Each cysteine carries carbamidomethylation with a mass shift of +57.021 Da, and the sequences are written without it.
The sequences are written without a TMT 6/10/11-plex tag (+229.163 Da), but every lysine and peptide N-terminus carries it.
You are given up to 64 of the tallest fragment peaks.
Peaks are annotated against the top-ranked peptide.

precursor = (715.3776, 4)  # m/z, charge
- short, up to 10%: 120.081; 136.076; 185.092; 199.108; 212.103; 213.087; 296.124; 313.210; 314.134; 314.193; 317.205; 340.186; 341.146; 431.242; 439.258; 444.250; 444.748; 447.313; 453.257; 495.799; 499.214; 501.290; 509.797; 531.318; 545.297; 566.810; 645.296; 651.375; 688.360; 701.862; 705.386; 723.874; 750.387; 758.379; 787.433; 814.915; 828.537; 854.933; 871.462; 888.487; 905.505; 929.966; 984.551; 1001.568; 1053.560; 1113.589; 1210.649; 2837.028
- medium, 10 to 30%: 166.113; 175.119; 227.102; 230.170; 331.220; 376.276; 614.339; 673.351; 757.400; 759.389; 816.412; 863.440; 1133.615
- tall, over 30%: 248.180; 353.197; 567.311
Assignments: y(1) at 175.119 | y(2) at 331.220 | y(2)²⁺ at 166.113 | y(7) at 888.487 | y(7)²⁺ at 444.748 | y(8) at 1001.568 | y(8)²⁺ at 501.290 | y(10)²⁺ at 614.339 | y(13)²⁺ at 757.400 | y(14)²⁺ at 814.915 | y(15)²⁺ at 863.440 | b(4) at 705.386 | b(4)²⁺ at 353.197 | b(6) at 905.505 | b(6)²⁺ at 453.257 | b(7)²⁺ at 509.797 | b(8) at 1133.615 | b(8)²⁺ at 567.311 | b(10)²⁺ at 673.351 | b(11)²⁺ at 723.874 | b(12)²⁺ at 759.389 | b(13)²⁺ at 816.412 | y(2)-H2O at 313.210 | y(2)-NH3 at 314.193 | y(5)-NH3 at 645.296 | y(6)-NH3 at 758.379 | y(7)-NH3 at 871.462 | y(8)-NH3 at 984.551 | y(9)-NH3 at 1113.589 | y(10)-NH3 at 1210.649 | y(15)-NH3²⁺ at 854.933 | b(4)-NH3 at 688.360 | b(5)-NH3 at 787.433 | b(6)-H2O²⁺ at 444.250 | b(12)-H2O²⁺ at 750.387 | int DP-CO at 185.092 | int PE-CO at 199.108 | int NP at 212.103 | int DP at 213.087 | int PE at 227.102 | int PDT-H2O at 296.124 | int PDT at 314.134 | int PEL at 340.186 | int NPE at 341.146 | int PDTAN at 499.214 | Imm-F at 120.081 | tag ion at 230.170
Proposed peptide: FRGDVTLDPDTANPELILSEDRR
Confidence: confident, 99%
Also possible: -
Monoisotopic mass: 2857.4773 Da; Precursor mass error: +1.4 ppm; Protein match: E3 ubiquitin-protein ligase TRIM11 (TRIM11, Q96F44); Location: 285-307; Species: Homo sapiens; Observed mass: 2857.481 Da

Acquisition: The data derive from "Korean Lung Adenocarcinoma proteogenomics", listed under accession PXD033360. Sample species: Homo sapiens. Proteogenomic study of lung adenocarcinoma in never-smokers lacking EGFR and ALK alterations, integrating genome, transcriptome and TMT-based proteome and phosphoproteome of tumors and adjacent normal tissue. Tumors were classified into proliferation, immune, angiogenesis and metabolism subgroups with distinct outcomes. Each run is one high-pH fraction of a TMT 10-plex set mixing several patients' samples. Sample conditions: material: lung tissue; clinical group: never-smoker lung adenocarcinoma without EGFR or ALK alteration; extract: tryptic peptides, high-pH reversed-phase fraction, global proteome; fraction: 3. Proteins were proteolysed with trypsin. Instrument: Q Exactive; fragmentation: HCD.